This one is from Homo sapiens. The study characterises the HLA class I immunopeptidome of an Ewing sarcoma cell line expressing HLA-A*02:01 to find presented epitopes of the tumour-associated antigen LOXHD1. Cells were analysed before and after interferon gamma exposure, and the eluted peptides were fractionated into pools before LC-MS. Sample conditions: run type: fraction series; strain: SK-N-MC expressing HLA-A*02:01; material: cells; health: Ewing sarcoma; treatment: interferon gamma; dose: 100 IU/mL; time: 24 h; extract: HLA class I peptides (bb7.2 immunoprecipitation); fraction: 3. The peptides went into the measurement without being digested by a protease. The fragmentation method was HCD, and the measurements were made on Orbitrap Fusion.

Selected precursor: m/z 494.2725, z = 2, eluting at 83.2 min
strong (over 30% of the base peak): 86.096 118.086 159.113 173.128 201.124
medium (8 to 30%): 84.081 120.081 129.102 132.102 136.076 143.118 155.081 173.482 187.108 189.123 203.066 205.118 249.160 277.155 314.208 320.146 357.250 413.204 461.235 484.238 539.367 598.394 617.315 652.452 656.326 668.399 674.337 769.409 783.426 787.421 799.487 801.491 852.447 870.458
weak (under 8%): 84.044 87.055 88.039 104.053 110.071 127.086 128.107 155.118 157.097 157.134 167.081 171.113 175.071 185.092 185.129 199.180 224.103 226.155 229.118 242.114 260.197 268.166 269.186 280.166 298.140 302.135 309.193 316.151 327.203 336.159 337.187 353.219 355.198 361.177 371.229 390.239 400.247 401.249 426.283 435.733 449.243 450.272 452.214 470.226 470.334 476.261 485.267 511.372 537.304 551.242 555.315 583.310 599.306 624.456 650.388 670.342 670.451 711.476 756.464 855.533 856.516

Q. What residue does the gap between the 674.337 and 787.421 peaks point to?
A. A gap of 113.084 fits leucine or isoleucine (L/I), residue mass 113.084.

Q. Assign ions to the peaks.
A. immonium L/I (86.096); immonium D (88.039); y1 (118.086); internal-GP-CO (127.086); internal-LG-CO (143.118); internal-GP (155.081); internal-PS-CO (157.097); internal-PS-H2O (167.081); internal-LG (171.113); a2 (173.128); internal-DS-CO (175.071); internal-PS (185.092); y2-H2O (187.108); b2 (201.124); internal-DS (203.066); y2 (205.118); internal-GPS-H2O (224.103); internal-ID (229.118); internal-GPS (242.114); internal-LGP (268.166); internal-SID-H2O (298.140); y3-H2O (302.135); b3 (314.208); internal-SID (316.151); y3 (320.146); b4-H2O (353.219); internal-LGPS (355.198); b4 (371.229); internal-PSID (413.204); b5-H2O (450.272); p-H2O 2+ (485.267); b6-H2O (537.304); b6 (555.315); y6-H2O (599.306); y6 (617.315); b7-H2O (650.388); y7-H2O (656.326); b7 (668.399); y7 (674.337); y8-H2O (769.409); b8 (783.426); y8 (787.421); b9-H2O (852.447); b9 (870.458)

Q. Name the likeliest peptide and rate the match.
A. SLLGPSIDSV (confidence 99%)
Looks chimeric with: SVMSILPKI, 2+, precursor 494.30. Ions: y1 (132.102); y2 (260.197); y3 (357.250); y4 (470.334); y6 (670.451); y7 (801.491)